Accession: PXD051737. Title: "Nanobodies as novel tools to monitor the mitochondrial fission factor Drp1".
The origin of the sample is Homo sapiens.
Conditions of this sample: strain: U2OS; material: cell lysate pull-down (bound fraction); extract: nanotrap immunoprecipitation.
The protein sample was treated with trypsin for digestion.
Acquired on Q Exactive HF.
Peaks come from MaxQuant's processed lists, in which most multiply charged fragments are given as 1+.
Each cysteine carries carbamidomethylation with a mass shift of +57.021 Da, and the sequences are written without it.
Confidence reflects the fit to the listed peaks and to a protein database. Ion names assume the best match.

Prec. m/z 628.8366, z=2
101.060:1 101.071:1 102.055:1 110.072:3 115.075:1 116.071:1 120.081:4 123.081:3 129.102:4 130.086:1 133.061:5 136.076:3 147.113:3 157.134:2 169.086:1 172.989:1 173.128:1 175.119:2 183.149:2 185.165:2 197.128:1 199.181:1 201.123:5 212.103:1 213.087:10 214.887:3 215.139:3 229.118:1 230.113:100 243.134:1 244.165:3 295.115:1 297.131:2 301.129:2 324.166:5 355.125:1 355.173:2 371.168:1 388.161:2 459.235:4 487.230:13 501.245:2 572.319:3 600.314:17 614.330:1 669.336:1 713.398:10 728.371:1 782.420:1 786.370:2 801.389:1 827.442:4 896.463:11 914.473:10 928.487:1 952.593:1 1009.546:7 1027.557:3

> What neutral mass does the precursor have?
Subtract 1.00728 from the m/z and multiply the result by 2: 1255.659 Da.

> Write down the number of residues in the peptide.
Number of residues: 11.

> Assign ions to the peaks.
y_1 133.061
y_2 230.113
b_3 324.166
b_4 487.230
b_5 600.314
b_6 713.398
b_7 827.442
b_8 914.473
b_9 1027.557
y_2-H2O 212.103
y_2-NH3 213.087
b_8-H2O 896.463
b_9-H2O 1009.546
a_4 459.235
a_5 572.319
internal-SL-CO 173.128
internal-SL 201.123
internal-HY 301.129
internal-SHY 388.161
internal-SHYI 501.245
imm. H 110.072
imm. Y 136.076

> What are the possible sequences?
VSHYIINSLPN
Estimated confidence: 99%